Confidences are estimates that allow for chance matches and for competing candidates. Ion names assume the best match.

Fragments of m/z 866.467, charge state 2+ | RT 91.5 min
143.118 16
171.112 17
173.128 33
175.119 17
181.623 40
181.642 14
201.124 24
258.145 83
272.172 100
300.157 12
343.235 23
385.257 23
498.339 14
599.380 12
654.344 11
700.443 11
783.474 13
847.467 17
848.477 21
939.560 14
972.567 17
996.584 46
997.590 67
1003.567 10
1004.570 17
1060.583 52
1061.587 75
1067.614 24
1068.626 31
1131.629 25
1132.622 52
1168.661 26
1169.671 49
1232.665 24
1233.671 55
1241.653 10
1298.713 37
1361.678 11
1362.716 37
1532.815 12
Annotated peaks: 173.128 (a(2)), 175.119 (y(1)), 201.124 (b(2)), 258.145 (b(3)), 272.172 (y(2)), 300.157 (internal GLE), 385.257 (y(3)), 498.339 (y(4)), 599.380 (y(5)), 654.344 (b(7)-H2O), 700.443 (y(6)), 783.474 (y(7)-CH4SO), 847.467 (y(7)), 939.560 (y(9)-CH4SO), 996.584 (y(10)-CH4SO), 1003.567 (y(9)), 1060.583 (y(10)), 1131.629 (y(11)), 1232.665 (y(12))
Peptide: SLGLETAGGVM[Oxidation]TTLIPR
Confidence: very high, 99%
Molecular formula: C74H130N20O25S; Theoretical neutral mass: 1730.9237 Da; Share of listed intensity explained: 45%; Source protein: Heat shock 70 kDa protein 1 (HSP70-1, P22953); Residues: 406-422; Taxon: Arabidopsis thaliana; Termini: one end was not made by the enzyme

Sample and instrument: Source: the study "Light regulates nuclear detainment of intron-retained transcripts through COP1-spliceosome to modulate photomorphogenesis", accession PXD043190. Material from Arabidopsis thaliana was analysed. Cleavage enzyme: trypsin. Mass spectrometer: Orbitrap Fusion. Fragmentation method: HCD.